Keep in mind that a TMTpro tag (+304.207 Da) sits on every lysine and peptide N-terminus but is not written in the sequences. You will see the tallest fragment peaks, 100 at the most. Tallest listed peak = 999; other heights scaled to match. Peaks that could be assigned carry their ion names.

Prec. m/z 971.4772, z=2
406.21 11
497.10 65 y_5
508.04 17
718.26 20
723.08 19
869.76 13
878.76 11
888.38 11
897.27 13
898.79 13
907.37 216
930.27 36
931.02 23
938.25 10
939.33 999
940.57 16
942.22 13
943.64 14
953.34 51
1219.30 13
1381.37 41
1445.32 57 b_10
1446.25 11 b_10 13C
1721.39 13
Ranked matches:
1) TAM[Oxidation]VFGQM[Oxidation]NEPPGAR: fairly confident, 90%
Mods: oxidation on M3 and oxidation on M8
Elemental formula: C76[13C]7H133N21[15N]2O26S2
Monoisotopic mass: 1940.9409 Da
Precursor error: -0.5 ppm
Cleavages seen: 1 of 14
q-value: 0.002
Stretches of unproven order: T1-E10, P11-R15

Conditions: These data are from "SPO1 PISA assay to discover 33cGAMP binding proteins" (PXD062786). Sample: Bacillus phage SPO1. Recorded for this sample: material: phage-infected cell lysate; extract: soluble protein after heat treatment (PISA); multiplexed conditions: buffer control, 3′3′-cGAMP 200 µM, 3′3′-cGG 200 µM; heat gradient 48–58 °C. Digestion enzyme: trypsin. Run on Orbitrap Eclipse, fragmented with CID. Fragment m/z values are accurate only to about 0.5.